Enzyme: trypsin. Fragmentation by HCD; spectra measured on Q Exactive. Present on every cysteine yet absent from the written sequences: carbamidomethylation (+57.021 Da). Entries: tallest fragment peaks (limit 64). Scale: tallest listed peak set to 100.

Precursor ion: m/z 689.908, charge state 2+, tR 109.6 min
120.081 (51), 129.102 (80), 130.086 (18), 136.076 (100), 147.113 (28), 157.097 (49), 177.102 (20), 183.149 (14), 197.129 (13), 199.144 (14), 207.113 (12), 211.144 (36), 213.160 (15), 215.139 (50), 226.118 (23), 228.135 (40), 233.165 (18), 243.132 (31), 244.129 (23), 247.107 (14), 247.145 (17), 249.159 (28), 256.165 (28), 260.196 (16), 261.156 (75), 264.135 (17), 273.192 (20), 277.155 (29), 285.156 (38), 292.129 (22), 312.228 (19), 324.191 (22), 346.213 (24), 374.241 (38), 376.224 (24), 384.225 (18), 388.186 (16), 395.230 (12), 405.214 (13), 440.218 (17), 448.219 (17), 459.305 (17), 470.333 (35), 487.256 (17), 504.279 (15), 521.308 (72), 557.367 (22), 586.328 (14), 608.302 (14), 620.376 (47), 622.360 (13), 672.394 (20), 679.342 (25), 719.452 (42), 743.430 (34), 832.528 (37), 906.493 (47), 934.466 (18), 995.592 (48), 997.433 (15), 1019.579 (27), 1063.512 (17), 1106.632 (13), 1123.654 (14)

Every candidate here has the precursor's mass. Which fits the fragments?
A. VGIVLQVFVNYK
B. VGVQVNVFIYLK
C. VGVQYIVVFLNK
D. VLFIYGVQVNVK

VGVQYIVVFLNK, labeled C. Matched b and y ions by option: 2 for A, 7 for B, 12 for C and 5 for D.

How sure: 0.99
Fragment assignments:
120.081: immonium F
129.102: a2+
130.086: y1-NH3+
136.076: immonium Y
147.113: y1+
157.097: b2+
199.144: internal-VV
213.160: internal-IV
228.135: internal-VQ
244.129: y2-NH3+
247.145: internal-VF
249.159: internal-YI-CO
256.165: b3+
261.156: y2+
264.135: internal-QY-CO
277.155: internal-YI
285.156: internal-GVQ
292.129: internal-QY
312.228: internal-IVV
346.213: internal-VVF
374.241: y3+
376.224: internal-YIV
384.225: b4+
405.214: internal-QYI
448.219: internal-GVQY
504.279: y4-NH3+
521.308: y4+
620.376: y5+
719.452: y6+
832.528: y7+
995.592: y8+
1106.632: y9-NH3+
1123.654: y9+